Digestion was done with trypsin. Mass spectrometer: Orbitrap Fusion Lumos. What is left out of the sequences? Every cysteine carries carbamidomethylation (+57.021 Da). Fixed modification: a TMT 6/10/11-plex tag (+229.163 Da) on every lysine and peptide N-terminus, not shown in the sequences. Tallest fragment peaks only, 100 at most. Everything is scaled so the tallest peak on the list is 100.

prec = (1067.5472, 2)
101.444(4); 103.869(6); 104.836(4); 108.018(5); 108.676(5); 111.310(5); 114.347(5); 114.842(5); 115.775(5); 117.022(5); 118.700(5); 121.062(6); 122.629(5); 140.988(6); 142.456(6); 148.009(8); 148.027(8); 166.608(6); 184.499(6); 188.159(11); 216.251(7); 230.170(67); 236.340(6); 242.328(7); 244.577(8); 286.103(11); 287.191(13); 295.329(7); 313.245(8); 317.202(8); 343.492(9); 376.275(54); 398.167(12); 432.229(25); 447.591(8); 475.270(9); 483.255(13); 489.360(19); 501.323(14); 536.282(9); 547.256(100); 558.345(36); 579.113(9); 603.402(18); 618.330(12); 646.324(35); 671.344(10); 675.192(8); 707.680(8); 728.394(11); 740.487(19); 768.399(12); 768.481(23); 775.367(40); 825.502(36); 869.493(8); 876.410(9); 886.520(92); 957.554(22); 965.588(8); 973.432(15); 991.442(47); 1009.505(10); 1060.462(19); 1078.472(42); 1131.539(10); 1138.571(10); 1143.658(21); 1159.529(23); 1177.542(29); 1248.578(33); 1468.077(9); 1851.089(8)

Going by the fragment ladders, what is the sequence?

Neutral mass 2133.080 Da (precursor m/z 1067.5472, 2+).

y series | from C-terminus | start H2O + H+ (19.018):
y1 376.275: +357.257 = K(+229.16)
y2 489.360: +113.085 = L/I
y3 603.402: +114.042 = N
y 886.520: +283.118 = a gap (could be P + W, in either order)
y 957.554: +71.034 = A
y 1143.658: +186.104 = a gap (could be S + V, in either order)
The whole peptide (MH+) lies 990.43 above the last y ion, matching an unassigned stretch

The b ions, taken from the N-terminus, build up from a proton (1.007):
b1 317.202: +316.195 = S with the terminal +229.16
b2 432.229: +115.027 = D
b3 547.256: +115.027 = D
b4 646.324: +99.068 = V
b5 775.367: +129.043 = E
b6 876.410: +101.043 = T
b7 991.442: +115.032 = D
b8 1078.472: +87.030 = S
b9 1177.542: +99.070 = V
b10 1248.578: +71.036 = A

These steps get as far as SDDVETDSVA<283.118>NLK, leaving the gaps open. L = Leu or Ile.

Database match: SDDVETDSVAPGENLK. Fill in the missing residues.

PGE accounts for the 283.118 gap (calc. 283.117).
Whole peptide: calculated 2133.084 Da, measured 2133.080.

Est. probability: 0.99
Peak identities:
ion	m/z
y1	376.275
y2	489.360
y3	603.402
y6	886.520
y7	957.554
y9	1143.658
b1	317.202
b2	432.229
b3	547.256
b4	646.324
b5	775.367
b6	876.410
b7	991.442
b8	1078.472
b9	1177.542
b10	1248.578
y6-NH3	869.493
b7-H2O	973.432
b8-H2O	1060.462
b9-H2O	1159.529
a4	618.330
int(PGEN)	398.167
intact tag	230.170